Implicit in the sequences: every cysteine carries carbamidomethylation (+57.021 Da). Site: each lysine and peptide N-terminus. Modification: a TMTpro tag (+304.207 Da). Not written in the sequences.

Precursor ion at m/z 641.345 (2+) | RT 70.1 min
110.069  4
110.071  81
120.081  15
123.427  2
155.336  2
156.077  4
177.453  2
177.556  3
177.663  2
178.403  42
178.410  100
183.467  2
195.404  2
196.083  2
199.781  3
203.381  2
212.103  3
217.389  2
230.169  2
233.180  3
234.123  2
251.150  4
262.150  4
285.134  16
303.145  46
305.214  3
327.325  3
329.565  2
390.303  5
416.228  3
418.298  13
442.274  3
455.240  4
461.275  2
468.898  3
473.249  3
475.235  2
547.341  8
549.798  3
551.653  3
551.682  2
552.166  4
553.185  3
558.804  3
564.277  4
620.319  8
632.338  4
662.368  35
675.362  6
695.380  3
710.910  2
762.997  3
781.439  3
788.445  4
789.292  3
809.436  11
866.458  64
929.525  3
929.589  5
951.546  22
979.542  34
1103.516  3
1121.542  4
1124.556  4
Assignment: IEDFGLHF, probability 0.99
Matched intensity: 60% | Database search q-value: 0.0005 | Protein's organism: Homo sapiens | Observed mass: 1280.675 Da
Assignments:
y2 +HF 303.145
y3 +L 416.228
y4 +G 473.249
y5 +F 620.319
b1 +I 418.298
b2 +E 547.341
b3 +D 662.368
b4 +F 809.436
b5 +G 866.458
b6 +L 979.542
b7^2 +H 558.804
y2-H2O 285.134
y4-H2O 455.240
b7-H2O^2 549.798
a1 390.303
a4 781.439
a6 951.546
p-H2O^2 632.338
int LH 251.150
imm(H) 110.071
imm(F) 120.081
intact tag 305.214

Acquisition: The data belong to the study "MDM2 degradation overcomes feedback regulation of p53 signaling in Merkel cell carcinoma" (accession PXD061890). The sample under study is from Homo sapiens. The digestion used trypsin. The fragmentation method was HCD, and the measurements were made on Orbitrap Fusion Lumos.